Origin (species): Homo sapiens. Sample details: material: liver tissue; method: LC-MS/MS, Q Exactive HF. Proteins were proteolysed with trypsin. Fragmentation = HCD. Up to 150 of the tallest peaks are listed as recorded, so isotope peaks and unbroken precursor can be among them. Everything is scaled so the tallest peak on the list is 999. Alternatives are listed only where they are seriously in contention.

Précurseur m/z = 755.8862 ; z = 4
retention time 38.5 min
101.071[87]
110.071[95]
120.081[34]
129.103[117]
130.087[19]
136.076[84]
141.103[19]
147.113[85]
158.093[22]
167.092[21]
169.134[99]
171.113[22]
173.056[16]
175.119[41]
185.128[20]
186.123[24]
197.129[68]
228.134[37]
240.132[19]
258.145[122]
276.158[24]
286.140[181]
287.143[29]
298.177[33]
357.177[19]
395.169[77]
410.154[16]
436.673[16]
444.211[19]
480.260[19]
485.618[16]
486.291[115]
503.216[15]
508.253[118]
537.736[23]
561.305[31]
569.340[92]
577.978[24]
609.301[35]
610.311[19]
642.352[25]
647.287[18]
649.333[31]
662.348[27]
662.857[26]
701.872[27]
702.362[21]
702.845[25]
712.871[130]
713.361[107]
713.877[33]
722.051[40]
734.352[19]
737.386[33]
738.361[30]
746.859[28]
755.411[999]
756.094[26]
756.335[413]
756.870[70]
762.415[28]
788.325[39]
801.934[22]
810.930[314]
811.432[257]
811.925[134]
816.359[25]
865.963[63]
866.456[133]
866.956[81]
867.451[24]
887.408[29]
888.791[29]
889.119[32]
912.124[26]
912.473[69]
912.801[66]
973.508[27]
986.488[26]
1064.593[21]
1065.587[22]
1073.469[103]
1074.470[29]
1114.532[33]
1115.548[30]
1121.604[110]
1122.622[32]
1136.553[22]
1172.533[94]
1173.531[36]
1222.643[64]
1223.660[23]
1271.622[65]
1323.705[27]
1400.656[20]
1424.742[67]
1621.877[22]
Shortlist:
- DGLASYNHSQVVQPVTTTGPEHSKPLEK as its M+1 isotope	very likely
Mods: none
Elemental formula: C131H207N37O45
Backbone bonds with an ion: 17 of 27
Protein match: Aryl hydrocarbon receptor nuclear translocator (ARNT, P27540)
Protein positions: 517-544
Precursor neutral mass: 3019.516 Da (M+1 peak)
Fragment assignments:
101.071: imm(Q)
110.071: imm(H)
129.103: y1-H2O
130.087: y1-NH3
136.076: imm(Y)
147.113: y1
169.134: int PV-CO
171.113: int GL
173.056: b2
185.128: int LA
197.129: int PV
228.134: int QV
258.145: a3
276.158: y2
286.140: b3
287.143: b3 isotope
298.177: int PVT
357.177: b4
444.211: b5
486.291: y4
561.305: y10++
662.348: y12++
712.871: y13++
762.415: y14++
801.934: y15-H2O++
810.930: y15++
811.432: y15++ isotope
865.963: y16-H2O++
866.456: y16-NH3++
866.956: y16-NH3++ isotope
867.451: y16-NH3++ 2nd isotope
912.124: y25+++
1064.593: y9
1065.587: y9 isotope
1073.469: b10
1074.470: b10 isotope
1121.604: y10
1172.533: b11
1173.531: b11 isotope
1222.643: y11
1271.622: b12
1323.705: y12
1424.742: y13